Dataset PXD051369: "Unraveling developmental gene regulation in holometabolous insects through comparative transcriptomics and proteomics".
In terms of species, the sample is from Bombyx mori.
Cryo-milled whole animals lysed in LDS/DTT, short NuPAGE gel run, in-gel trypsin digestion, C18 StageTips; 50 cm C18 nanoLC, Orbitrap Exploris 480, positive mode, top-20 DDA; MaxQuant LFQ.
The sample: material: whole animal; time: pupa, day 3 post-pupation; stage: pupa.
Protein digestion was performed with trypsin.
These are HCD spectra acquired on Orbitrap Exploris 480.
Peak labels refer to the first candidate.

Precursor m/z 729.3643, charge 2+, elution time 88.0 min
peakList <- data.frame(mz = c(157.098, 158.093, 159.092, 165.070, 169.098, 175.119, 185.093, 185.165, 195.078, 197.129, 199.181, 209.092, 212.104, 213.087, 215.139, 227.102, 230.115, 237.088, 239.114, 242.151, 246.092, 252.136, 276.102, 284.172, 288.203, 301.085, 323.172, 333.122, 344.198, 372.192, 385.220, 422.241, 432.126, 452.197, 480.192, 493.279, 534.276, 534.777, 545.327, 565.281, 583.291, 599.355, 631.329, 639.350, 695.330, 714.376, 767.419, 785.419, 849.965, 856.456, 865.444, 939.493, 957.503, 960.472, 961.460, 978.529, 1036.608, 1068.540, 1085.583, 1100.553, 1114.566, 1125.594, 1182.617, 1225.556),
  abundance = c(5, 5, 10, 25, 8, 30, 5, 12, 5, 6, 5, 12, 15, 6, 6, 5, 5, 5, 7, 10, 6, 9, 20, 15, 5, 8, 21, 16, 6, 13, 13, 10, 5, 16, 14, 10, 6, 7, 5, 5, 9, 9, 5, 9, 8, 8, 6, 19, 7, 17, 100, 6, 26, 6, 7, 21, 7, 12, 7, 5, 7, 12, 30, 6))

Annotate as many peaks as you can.
| m/z | ion |
|---|---|
| 175.119 | y1 +R |
| 639.350 | y5 |
| 865.444 | y7 +PE |
| 978.529 | y8 +I |
| 1125.594 | y9 +F |
| 1182.617 | y10 +G |
| 276.102 | b2 +M[+15.9949]Q |
| 333.122 | b3 +G |
| 480.192 | b4 +F |
| 158.093 | y1-NH3 |
| 212.104 | b2-CH4SO |
| 452.197 | a4 |

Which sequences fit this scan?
{"M[+15.9949]QGFIPEYLSTR": 0.90}

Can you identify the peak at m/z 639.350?
The signal at m/z 639.350 corresponds to y5, namely the last 5 residues (YLSTR), charge 1+.

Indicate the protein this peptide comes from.
Sex-specific storage-protein 1 (SP1, P09179), residues 577 to 588; the same sequence is also encoded elsewhere (other genes: 1).

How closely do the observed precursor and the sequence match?
That is an error of +8.2 ppm, since the calculated m/z is 729.3583.